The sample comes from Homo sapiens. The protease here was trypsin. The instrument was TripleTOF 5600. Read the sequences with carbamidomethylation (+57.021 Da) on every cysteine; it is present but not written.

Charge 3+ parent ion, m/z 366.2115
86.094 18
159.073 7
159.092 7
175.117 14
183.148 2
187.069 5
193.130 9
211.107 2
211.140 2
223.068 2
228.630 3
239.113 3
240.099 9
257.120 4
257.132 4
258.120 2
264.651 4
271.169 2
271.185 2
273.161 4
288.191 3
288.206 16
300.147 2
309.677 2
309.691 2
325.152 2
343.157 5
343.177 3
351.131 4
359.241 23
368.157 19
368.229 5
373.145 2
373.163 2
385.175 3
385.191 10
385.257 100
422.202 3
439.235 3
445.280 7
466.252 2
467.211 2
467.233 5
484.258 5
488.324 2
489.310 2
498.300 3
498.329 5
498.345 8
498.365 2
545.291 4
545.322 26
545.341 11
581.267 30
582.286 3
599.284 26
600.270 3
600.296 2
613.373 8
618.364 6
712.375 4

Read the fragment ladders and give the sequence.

Converting the precursor at m/z 366.2115 (3+) to neutral mass gives 1095.613 Da.

The y ions, taken from the C-terminus, build up from water plus a proton (19.018):
y1 175.117: +156.099 = R
y2 288.206: +113.089 = L/I
y3 385.257: +97.051 = P
y4 498.345: +113.088 = L/I
y5 613.373: +115.028 = D
How far from the last y ion to MH+? 483.25 = unidentified residues

The b series goes from the N-terminus, and its starting value is a proton (1.007):
b2 257.120: +256.113 = a gap consistent with Q + Q
b3 385.191: +128.071 = Q
b4 484.258: +99.067 = V
b5 599.284: +115.026 = D
b6 712.375: +113.091 = L/I
The whole peptide (MH+ - H2O) lies 366.23 above the last b ion, matching unidentified residues

That gives (256.113 Da)QVDLPLR; these steps do not settle the rest. I and L are not distinguished.

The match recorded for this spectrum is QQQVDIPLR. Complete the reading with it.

QQ weighs 256.117, for the gap of 256.113.
Its calculated mass is 1095.604 Da, and the precursor gives 1095.613.

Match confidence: firm
Labelled peaks: immonium L/I (86.094), y1 (175.117), y3^2 (193.130), b2-H2O (239.113), b2-NH3 (240.099), b2 (257.120), y2 (288.206), b3-NH3 (368.157), y3-NH3 (368.229), b3 (385.191), y3 (385.257), b4-H2O (466.252), b4-NH3 (467.233), b4 (484.258), y4 (498.345), b5-H2O (581.267), b5 (599.284), y5 (613.373), b6 (712.375)